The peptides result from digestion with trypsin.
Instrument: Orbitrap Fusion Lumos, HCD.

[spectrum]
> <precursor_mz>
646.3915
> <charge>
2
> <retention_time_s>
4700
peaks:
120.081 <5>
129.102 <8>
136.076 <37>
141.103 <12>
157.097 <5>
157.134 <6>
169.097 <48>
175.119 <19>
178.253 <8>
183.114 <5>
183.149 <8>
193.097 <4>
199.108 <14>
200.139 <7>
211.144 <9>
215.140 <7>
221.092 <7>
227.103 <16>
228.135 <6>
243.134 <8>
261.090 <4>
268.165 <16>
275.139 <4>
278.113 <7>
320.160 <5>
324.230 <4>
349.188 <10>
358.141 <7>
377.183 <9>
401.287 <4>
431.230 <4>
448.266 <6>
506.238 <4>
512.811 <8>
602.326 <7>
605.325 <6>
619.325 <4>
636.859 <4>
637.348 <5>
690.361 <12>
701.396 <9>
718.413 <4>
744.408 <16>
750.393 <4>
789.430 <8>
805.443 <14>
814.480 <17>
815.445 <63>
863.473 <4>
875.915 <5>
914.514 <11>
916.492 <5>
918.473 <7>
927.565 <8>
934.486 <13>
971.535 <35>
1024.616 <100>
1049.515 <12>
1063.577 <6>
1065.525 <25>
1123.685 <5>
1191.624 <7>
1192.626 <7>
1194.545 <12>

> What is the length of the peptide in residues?
The peptide has 12 residues.

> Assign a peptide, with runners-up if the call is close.
PAVPILVQGLER (99%)

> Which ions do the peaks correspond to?
* 141.10 = a2
* 169.10 = b2
* 175.12 = y1
* 268.17 = b3
* 324.23 = internal PIL
* 512.81 = y9^2
* 602.33 = y5
* 701.40 = y6
* 814.48 = y7
* 927.57 = y8
* 1024.62 = y9
* 1123.69 = y10

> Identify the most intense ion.
The peak at m/z 1024.616 is the ion y9, which here means the last 9 residues (PILVQGLER), charge 1+.